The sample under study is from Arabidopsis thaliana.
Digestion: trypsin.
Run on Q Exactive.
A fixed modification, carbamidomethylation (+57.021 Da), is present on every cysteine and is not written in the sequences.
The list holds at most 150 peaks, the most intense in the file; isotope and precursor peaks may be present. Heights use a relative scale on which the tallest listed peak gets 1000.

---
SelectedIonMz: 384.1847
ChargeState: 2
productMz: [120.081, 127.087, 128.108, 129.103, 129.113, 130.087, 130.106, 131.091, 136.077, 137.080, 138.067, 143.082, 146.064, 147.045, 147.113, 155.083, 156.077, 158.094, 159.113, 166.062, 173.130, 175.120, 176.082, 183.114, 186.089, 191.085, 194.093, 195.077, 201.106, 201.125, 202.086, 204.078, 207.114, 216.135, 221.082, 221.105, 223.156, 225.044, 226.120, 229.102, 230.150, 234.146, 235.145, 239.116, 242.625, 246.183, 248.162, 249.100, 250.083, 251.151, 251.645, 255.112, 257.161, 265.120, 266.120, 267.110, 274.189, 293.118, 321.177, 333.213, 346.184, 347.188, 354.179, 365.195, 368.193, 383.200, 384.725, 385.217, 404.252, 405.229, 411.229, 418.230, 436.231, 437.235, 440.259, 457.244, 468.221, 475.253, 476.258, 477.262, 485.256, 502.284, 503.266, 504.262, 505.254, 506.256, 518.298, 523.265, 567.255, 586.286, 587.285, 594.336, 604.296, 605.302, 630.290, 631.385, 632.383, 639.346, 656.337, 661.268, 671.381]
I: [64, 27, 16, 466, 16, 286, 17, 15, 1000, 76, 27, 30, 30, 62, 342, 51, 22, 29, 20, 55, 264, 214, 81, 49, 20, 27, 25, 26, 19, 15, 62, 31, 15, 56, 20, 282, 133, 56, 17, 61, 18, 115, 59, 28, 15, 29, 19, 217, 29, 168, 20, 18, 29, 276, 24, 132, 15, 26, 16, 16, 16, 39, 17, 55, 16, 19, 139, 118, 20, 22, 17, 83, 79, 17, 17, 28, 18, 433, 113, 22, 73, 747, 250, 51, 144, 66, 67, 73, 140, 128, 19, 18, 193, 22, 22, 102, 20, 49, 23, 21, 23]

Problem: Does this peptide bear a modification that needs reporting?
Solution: None.

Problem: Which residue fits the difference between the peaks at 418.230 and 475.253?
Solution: A gap of 57.023 fits glycine (G), residue mass 57.021.

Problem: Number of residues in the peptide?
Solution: 7 residues.

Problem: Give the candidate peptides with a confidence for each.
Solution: YEGPSSK (prob. 99%)

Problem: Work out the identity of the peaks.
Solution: 147.113 y1, 234.146 y2, 321.177 y3, 418.230 y4, 475.253 y5, 604.296 y6, 293.118 b2, 129.103 y1-H2O, 130.087 y1-NH3, 216.135 y2-H2O, 201.106 y4-NH3^2, 457.244 y5-H2O, 586.286 y6-H2O, 265.120 a2, 136.077 Y immonium, 130.106 y1-H2O M+1, 131.091 y1-NH3 M+1, 137.080 Y immonium M+1, 476.258 y5 M+1, 477.262 y5 M+2, 587.285 y6-H2O M+1, 605.302 y6 M+1

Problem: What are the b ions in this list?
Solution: b2.

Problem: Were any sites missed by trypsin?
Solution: Zero missed sites.

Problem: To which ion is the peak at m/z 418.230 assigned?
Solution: That peak, m/z 418.230, is y4: the last 4 residues (PSSK), charge 1+.

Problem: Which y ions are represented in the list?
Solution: y1, y2, y3, y4, y5 and y6.